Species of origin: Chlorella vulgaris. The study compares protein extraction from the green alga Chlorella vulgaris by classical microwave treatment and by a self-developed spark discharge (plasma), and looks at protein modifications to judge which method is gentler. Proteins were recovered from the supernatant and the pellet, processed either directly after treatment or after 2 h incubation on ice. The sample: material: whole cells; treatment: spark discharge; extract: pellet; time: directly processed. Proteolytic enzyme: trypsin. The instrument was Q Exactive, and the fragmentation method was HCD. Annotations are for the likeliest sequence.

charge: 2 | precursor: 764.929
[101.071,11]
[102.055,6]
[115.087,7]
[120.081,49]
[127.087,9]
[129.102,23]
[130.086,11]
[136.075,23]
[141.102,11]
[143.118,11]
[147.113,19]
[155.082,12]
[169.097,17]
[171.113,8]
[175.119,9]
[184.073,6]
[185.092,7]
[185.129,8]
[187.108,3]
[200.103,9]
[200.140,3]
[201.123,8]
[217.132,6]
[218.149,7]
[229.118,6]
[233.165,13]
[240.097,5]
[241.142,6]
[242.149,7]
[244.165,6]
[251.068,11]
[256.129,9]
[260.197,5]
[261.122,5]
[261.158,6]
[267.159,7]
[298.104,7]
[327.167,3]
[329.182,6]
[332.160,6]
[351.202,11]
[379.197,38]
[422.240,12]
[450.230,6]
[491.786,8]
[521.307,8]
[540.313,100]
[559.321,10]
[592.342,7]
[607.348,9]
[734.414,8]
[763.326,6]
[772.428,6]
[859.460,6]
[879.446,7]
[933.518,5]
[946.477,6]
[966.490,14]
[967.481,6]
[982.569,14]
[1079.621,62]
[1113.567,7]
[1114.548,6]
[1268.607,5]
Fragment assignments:
* 540.313 = y11^2+
* 1079.621 = y11
* 379.197 = b4
* 129.102 = y1-H2O
* 147.113 = y1
* 982.569 = y10
* 422.240 = a5
* 351.202 = a4
* 130.086 = y1-NH3
* 101.071 = Imm-Q
* 559.321 = y6
* 201.123 = y2-NH3
* 521.307 = PPLNV internal
* 491.786 = y10^2+
* 592.342 = PPLNVA internal
* 242.149 = VAA internal
* 218.149 = y2
* 329.182 = y3-NH3
* 450.230 = b5
* 772.428 = y8
* 200.140 = y2-H2O
Possible identities:
  [Gln->pyro-Glu]-QGLPAPPLNVAAAQAK: 90%
Modifications: cyclisation to pyroglutamate on the N-terminus
Molecular formula: C69H113N19O20
Intensity explained: 50%
Bonds covered: 7 of 15
Organism: Chlorella vulgaris
Neutral mass: 1527.843 Da